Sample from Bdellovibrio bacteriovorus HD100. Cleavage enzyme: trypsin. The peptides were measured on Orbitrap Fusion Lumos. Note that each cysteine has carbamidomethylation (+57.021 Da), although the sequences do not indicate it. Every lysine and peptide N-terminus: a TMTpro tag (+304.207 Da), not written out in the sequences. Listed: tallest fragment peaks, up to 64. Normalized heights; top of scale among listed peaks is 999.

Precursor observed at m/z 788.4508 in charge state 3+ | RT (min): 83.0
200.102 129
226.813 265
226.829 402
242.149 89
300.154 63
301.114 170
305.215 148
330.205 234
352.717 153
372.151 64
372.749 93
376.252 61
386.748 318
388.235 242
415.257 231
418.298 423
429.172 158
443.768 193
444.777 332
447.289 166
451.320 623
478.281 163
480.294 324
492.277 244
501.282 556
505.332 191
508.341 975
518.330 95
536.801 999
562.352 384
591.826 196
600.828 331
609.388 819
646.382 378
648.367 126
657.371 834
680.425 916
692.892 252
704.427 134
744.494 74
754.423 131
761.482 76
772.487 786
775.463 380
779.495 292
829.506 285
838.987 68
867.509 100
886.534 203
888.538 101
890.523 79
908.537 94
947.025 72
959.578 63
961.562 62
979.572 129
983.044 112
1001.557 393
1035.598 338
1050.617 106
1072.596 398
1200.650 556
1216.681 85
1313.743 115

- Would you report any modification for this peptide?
  No, nothing to report.

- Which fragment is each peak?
  200.10,internal-AQ
242.15,internal-QI
300.15,internal-AEV
301.11,internal-GGDA
305.22,cleaved tag
372.15,internal-GDAQ
418.30,b1
451.32,y1
505.33,b2
508.34,y2
562.35,b3
609.39,y3
646.38,y10 2+
680.43,y4
744.49,a5
761.48,y5-H2O
772.49,b5
779.50,y5
829.51,b6
886.53,b7
890.52,y6-H2O
908.54,y6
961.56,y7-H2O
979.57,y7
1001.56,b8
1050.62,y8
1072.60,b9
1200.65,b10
1313.74,b11

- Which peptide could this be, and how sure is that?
  LSGPLGGDAQIAAEVATGK
Match probability: 0.99

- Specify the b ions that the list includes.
  b1, b2, b3, b5, b6, b7, b8, b9, b10 and b11.